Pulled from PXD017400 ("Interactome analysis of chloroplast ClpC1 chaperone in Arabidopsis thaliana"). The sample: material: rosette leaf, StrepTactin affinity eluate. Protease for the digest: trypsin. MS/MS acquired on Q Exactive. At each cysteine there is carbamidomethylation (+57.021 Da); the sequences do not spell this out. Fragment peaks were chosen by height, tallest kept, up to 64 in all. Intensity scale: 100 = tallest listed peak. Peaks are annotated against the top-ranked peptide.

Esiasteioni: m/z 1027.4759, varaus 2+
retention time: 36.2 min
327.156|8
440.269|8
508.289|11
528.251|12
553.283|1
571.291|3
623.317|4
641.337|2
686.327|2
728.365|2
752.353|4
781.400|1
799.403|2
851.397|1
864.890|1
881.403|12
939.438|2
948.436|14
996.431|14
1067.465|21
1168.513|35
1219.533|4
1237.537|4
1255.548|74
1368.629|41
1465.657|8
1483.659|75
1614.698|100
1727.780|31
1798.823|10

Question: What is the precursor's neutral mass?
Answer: By the relation M = (m/z − 1.00728) × 2, M is 2052.937 Da.

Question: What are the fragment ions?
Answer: [(508.289, "y4"), (623.317, "y5 +D"), (752.353, "y6 +E"), (881.403, "y7 +E"), (996.431, "y8 +D"), (1067.465, "y9 +A"), (1168.513, "y10 +T"), (1255.548, "y11 +S"), (1368.629, "y12 +L"), (1483.659, "y13 +D"), (1614.698, "y14 +M"), (1727.780, "y15 +L"), (1798.823, "y16 +A"), (948.436, "y17 2+ +P"), (571.291, "b6"), (799.403, "b8 +DL"), (1237.537, "y11-H2O"), (1465.657, "y13-H2O"), (939.438, "y17-H2O 2+"), (553.283, "b6-H2O"), (781.400, "b8-H2O"), (528.251, "PALMD internal"), (641.337, "PALMDL internal")]

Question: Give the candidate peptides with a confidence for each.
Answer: {"ASPALMDLSTADEEDLYGR": 0.99}